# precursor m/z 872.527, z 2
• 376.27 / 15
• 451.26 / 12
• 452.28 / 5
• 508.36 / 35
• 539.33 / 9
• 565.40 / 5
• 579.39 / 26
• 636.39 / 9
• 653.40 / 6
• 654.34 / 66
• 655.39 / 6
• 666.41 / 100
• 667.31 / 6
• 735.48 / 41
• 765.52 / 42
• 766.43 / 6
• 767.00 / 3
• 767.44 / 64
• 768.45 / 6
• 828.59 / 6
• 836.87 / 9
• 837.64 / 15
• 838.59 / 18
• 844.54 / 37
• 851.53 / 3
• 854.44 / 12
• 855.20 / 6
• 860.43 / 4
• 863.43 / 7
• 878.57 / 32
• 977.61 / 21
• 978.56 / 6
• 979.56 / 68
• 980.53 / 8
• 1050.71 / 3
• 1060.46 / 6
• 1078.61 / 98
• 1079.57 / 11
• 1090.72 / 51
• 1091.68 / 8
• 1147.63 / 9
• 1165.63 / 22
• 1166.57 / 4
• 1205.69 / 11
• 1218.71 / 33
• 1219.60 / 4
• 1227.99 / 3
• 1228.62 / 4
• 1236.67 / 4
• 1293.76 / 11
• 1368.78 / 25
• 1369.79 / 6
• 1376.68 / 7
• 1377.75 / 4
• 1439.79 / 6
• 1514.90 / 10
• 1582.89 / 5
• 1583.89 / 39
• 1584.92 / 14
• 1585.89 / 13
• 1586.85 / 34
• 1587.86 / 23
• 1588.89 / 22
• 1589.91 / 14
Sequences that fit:
* (+304.21)-AYDLVLVSAGK(+304.21) (99%)
Modifications: a TMTpro tag on the N-terminus and a TMTpro tag on K11
Elemental formula: C68[13C]14H136N14[15N]4O22
Calculated mass: 1743.0428 Da
Cleavages seen: 10 of 10
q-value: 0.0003
Protein: Putative oxygenase subunit (KY5_5431, A0A291QFF6)
Position in protein: 137-147
What each peak is:
y1 451.26
y2 508.36
y3 579.39
y4 666.41
y5 765.52
y6 878.57
y7 977.61
y8 1090.72
y9 1205.69
y10 1368.78
b1 376.27
b2 539.33
b3 654.34
b4 767.44
b6 979.56
b7 1078.61
b8 1165.63
b9 1236.67
b10 1293.76
y6-18 860.43
b3-18 636.39
b8-18 1147.63
b9-18 1218.71
a7 1050.71
precursor-18^2+ 863.43
y1 13C 452.28
b3 13C 655.39
y4 13C 667.31
y5 13C 766.43
b4 13C 768.45
y7 13C 978.56
b6 13C 980.53
b7 13C 1079.57
y8 13C 1091.68
b8 13C 1166.57
b9-18 13C 1219.60
y10 13C 1369.79

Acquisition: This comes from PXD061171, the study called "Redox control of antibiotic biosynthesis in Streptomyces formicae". The sample material stems from Streptomyces formicae. The sample: material: whole-cell biomass; medium: SFM agar; time: 5 days growth. enzyme=trypsin. The instrument in this experiment was Orbitrap Eclipse; ions were fragmented by CID. Fragment tolerance: 0.5 m/z.